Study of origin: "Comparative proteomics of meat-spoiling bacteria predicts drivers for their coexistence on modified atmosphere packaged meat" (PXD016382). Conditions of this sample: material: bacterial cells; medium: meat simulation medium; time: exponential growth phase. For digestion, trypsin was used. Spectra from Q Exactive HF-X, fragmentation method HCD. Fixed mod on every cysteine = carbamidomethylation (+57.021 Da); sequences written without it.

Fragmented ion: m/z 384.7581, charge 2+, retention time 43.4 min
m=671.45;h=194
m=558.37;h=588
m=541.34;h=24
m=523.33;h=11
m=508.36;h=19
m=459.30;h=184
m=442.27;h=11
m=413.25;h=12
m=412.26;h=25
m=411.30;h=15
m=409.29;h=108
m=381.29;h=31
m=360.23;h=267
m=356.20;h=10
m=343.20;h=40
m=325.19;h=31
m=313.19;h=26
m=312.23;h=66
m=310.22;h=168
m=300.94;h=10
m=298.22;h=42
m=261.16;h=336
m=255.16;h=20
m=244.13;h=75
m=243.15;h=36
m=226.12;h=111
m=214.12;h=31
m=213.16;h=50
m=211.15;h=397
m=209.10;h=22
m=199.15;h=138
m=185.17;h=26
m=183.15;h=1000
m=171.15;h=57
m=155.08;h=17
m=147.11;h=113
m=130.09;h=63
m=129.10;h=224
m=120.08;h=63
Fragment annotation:
a2: 183.15
y5: 558.37
b2: 211.15
y2: 261.16
y3: 360.23
y1-H2O: 129.10
y6: 671.45
y4: 459.30
b3: 310.22
int. VV: 199.15
y1: 147.11
b4: 409.29
y2-NH3: 244.13
int. IVV: 312.23
y1-NH3: 130.09
int. VV-CO: 171.15
int. IV: 213.16
int. VVV: 298.22
y3-NH3: 343.20
y2-H2O: 243.15
int. VN: 214.12
a4: 381.29
int. VVN: 313.19
int. IV-CO: 185.17
int. VVVN: 412.26
y5-NH3: 541.34
b5: 508.36
int. IVVV: 411.30
y4-NH3: 442.27
Best match: PIVVVNK
Assignment confidence: 99%
PTMs: none | Formula: C36H65N9O9 | Monoisotopic mass: 767.4905 Da | Error: +14.5 ppm | Specificity: one end was not made by the enzyme | Order not shown by the fragments: none